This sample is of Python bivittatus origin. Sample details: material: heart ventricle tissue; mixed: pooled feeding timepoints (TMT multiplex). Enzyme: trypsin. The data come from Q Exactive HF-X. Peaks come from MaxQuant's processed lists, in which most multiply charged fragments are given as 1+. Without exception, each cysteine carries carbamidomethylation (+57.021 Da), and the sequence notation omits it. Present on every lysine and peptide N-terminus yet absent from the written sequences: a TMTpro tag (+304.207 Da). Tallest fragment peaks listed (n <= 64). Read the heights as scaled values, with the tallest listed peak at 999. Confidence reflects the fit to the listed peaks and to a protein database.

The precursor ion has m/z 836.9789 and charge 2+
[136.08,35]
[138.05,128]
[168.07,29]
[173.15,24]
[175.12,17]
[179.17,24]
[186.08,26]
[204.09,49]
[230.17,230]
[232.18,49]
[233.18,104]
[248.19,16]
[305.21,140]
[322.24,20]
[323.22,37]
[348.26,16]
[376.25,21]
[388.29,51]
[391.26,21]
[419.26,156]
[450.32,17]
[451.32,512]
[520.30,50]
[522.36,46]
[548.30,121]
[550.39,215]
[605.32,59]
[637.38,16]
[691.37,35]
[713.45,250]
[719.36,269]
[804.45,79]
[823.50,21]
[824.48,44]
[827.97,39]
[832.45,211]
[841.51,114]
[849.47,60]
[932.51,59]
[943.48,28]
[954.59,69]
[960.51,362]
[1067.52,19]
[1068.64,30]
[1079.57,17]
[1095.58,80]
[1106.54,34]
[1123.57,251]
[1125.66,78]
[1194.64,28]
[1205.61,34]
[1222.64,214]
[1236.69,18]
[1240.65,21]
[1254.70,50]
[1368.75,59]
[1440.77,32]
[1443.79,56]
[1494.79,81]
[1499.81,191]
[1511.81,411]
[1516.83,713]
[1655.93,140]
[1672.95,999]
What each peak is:
451.32: y1
550.39: y2
713.45: y3
841.51: y4
954.59: y5
1068.64: y6
1125.66: y7
1254.70: y8
419.26: b1
548.30: b2
605.32: b3
719.36: b4
832.45: b5
960.51: b6
1123.57: b7
1222.64: b8
823.50: y4-H2O
824.48: y4-NH3
1236.69: y8-H2O
943.48: b6-NH3
1106.54: b7-NH3
1205.61: b8-NH3
391.26: a1
520.30: a2
691.37: a4
804.45: a5
932.51: a6
1095.58: a7
1194.64: a8
827.97: p-H2O++
1672.95: p
136.08: imm. Y
305.21: whole tag
Call: NEGNLQYVK
Certainty: 0.99
Close rivals: none
Mods: only the fixed ones | Calculated mass: 1671.9441 Da | Order not shown by the fragments: none